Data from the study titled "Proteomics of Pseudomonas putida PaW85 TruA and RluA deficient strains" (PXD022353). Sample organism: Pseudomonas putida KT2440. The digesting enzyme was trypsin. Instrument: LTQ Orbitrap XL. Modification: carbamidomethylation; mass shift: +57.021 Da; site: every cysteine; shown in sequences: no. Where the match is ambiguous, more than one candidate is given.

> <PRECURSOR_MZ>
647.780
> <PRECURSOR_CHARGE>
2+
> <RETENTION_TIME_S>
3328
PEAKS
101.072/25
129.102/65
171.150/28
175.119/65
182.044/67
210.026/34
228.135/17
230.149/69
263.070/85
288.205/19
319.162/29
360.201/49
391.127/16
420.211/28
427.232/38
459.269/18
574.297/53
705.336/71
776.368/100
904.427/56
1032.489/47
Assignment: DM(ox)QQAMDVANR (confidence 0.99)
Elemental formula: C49H83N17O20S2
Calculated mass: 1293.5442 Da
Intensity explained: 60%
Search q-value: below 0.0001
Species: Pseudomonas putida
Residues the ladder does not order: D1-M2, A9-N10
Assigned peaks:
m/z 175.12: y1
m/z 360.20: y3
m/z 459.27: y4
m/z 574.30: y5
m/z 705.34: y6
m/z 776.37: y7
m/z 904.43: y8
m/z 1032.49: y9
m/z 263.07: b2
m/z 391.13: b3
m/z 101.07: Imm-Q